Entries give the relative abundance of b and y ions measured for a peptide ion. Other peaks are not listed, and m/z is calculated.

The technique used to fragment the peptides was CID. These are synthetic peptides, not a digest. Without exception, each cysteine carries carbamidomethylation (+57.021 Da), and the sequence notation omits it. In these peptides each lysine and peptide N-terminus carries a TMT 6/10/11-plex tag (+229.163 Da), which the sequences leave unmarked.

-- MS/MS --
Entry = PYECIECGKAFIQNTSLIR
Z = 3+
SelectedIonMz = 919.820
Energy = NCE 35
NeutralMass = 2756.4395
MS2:
    488.319	100 = y(4)
    490.286	150 = b(2)
    589.367	100 = y(5)
    619.329	250 = b(3)
    703.410	200 = y(6)
    760.462	150 = y(11)²⁺
    779.360	300 = b(4)
    788.972	200 = y(12)²⁺
    798.402	650 = b(9)²⁺
    831.468	400 = y(7)
    833.920	500 = b(10)²⁺
    868.988	1000 = y(13)²⁺
    892.444	1000 = b(5)
    907.455	650 = b(11)²⁺
    933.509	200 = y(14)²⁺
    944.552	250 = y(8)
    963.997	600 = b(12)²⁺
    990.051	200 = y(15)²⁺
    1021.486	300 = b(6)
    1028.026	500 = b(13)²⁺
    1070.066	500 = y(16)²⁺
    1085.047	200 = b(14)²⁺
    1091.621	350 = y(9)
    1134.588	450 = y(17)²⁺
    1135.571	350 = b(15)²⁺
    1162.658	350 = y(10)
    1179.087	250 = b(16)²⁺
    1181.517	150 = b(7)
    1216.119	100 = y(18)²⁺
    1235.629	300 = b(17)²⁺
    1238.538	100 = b(8)
    1292.171	650 = b(18)²⁺
    1576.937	50 = y(12)

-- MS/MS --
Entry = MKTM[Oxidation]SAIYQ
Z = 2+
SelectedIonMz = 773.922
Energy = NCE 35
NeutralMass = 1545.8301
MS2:
    310.140	57 = y(2)
    527.295	29 = b(5)²⁺
    562.814	286 = b(6)²⁺
    619.356	800 = b(7)²⁺
    700.888	1000 = b(8)²⁺
    1124.621	29 = b(6)
    1237.705	86 = b(7)
    1400.768	57 = b(8)

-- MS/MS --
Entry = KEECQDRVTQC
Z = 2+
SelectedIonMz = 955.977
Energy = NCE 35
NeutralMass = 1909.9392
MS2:
    507.223	10 = y(4)
    567.305	40 = b(5)²⁺
    587.428	180 = b(1)
    624.818	190 = b(6)²⁺
    663.324	960 = y(5)
    702.869	330 = b(7)²⁺
    716.471	240 = b(2)
    752.403	100 = b(8)²⁺
    778.351	90 = y(6)
    802.927	130 = b(9)²⁺
    845.513	450 = b(3)
    866.956	810 = b(10)²⁺
    906.410	120 = y(7)
    1005.544	40 = b(4)
    1066.440	270 = y(8)
    1133.603	50 = b(5)
    1195.483	180 = y(9)
    1248.630	1000 = b(6)
    1324.526	160 = y(10)
    1404.731	20 = b(7)
    1503.799	30 = b(8)
    1604.847	20 = b(9)

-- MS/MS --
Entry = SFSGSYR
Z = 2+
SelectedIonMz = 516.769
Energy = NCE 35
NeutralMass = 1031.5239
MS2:
    175.119	240 = y(1)
    317.202	150 = b(1)
    338.182	70 = y(2)
    425.214	20 = y(3)
    464.271	160 = b(2)
    482.236	140 = y(4)
    551.303	200 = b(3)
    569.268	170 = y(5)
    608.324	330 = b(4)
    695.356	1000 = b(5)
    716.336	290 = y(6)
    858.419	470 = b(6)

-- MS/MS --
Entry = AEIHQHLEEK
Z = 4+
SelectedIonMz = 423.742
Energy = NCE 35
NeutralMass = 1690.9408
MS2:
    301.207	60 = b(1)
    315.842	70 = b(6)³⁺
    317.684	20 = y(3)²⁺
    340.700	80 = b(4)²⁺
    353.536	100 = b(7)³⁺
    374.226	110 = y(4)²⁺
    376.276	380 = y(1)
    383.879	340 = y(7)³⁺
    396.551	920 = b(8)³⁺
    404.729	110 = b(5)²⁺
    430.250	440 = b(2)
    439.565	210 = b(9)³⁺
    442.756	30 = y(5)²⁺
    464.588	60 = y(9)³⁺
    473.259	1000 = b(6)²⁺
    505.318	650 = y(2)
    506.785	280 = y(6)²⁺
    529.801	130 = b(7)²⁺
    543.334	130 = b(3)
    575.314	160 = y(7)²⁺
    594.322	130 = b(8)²⁺
    634.361	230 = y(3)
    680.393	40 = b(4)
    747.445	30 = y(4)
    808.451	80 = b(5)